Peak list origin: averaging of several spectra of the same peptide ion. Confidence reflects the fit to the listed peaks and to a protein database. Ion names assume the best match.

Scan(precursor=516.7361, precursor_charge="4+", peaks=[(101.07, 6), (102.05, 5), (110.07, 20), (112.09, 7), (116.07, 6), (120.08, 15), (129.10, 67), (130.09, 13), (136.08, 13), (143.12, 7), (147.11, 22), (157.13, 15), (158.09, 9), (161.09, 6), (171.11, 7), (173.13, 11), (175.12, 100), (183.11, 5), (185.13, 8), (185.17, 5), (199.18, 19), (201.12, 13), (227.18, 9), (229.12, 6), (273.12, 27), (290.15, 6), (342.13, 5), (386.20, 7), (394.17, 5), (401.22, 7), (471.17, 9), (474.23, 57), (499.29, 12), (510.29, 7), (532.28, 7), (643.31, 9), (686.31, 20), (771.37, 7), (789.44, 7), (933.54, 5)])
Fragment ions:
175.12: y1
290.15: y2
474.23: y4
686.31: y6
158.09: y1-NH3
273.12: y2-NH3
342.13: internal-PED
471.17: internal-PEDE
102.05: immonium E
112.09: immonium R-NH3
120.08: immonium F
Suggested sequence: M(+15.99)DEFKPEDELKPDPSDR - 90%
Mods: oxidation on M1 | Elemental formula: C87H134N22O34S | Cleavages seen: 4 of 16 | Organism: Escherichia coli | Order not fixed by the main ion series: M1-K11, P12-D13, P14-S15

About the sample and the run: The specimen is from Escherichia coli. Fragmentation method: HCD.